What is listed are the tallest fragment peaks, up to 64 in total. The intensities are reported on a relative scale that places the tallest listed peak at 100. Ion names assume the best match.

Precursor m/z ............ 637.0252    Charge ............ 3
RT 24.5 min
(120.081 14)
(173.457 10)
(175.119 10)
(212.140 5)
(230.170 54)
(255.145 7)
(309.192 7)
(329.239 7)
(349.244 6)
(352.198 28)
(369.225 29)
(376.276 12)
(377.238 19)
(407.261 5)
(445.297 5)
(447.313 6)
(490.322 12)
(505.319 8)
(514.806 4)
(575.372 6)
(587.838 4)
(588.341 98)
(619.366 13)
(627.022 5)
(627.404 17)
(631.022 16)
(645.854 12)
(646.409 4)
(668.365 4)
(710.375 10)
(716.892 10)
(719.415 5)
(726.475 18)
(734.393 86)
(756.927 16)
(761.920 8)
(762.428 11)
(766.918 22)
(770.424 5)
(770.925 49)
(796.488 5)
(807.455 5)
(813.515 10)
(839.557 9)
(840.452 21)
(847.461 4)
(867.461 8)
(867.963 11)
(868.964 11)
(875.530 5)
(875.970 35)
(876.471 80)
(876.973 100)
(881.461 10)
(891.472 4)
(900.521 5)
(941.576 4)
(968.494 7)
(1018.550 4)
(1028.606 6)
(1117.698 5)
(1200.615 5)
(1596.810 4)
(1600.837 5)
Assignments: {"y1 +R": 175.119, "y3 +PP": 369.225, "y5 +SK(tmt)": 813.515, "y5 2+": 407.261, "y6 +Q": 941.576, "y7 +S": 1028.606, "y7 2+": 514.806, "y8 2+ +F": 588.341, "y9 2+ +D": 645.854, "y10 2+ +E": 710.375, "y11 2+ +I": 766.918, "b1 +(tmt)-F": 377.238, "b2 +I": 490.322, "b3 +E": 619.366, "b4 +D": 734.393, "b5 +F": 881.461, "b6 +S": 968.494, "b9 2+ +QSK(tmt)": 770.925, "y2-NH3": 255.145, "y3-NH3": 352.198, "y5-NH3": 796.488, "b9-H2O 2+": 761.920, "a1": 349.244, "p-H2O 3+": 631.022, "SK(tmt) internal": 445.297, "F immonium": 120.081, "intact tag": 230.170, "b9-H2O 2+ iso1": 762.428}
Proposed sequence: (tmt)-FIEDFSQSK(tmt)PPR (99%)
Chemical formula: C82[13C]8H139N19[15N]2O24
Monoisotopic mass: 1908.0511 Da
Cleavages seen: 9 of 11
Neutral mass: 1908.054 Da
Residues whose order the peaks leave open: S8-K9

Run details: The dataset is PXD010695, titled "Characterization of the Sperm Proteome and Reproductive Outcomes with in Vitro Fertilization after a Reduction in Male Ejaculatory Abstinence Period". Species sampled: Homo sapiens. Recorded for this sample: material: sperm from semen; clinical group: normal. Proteins were subjected to digestion with trypsin. Peptides were fragmented with HCD and the spectra were recorded on Orbitrap Fusion.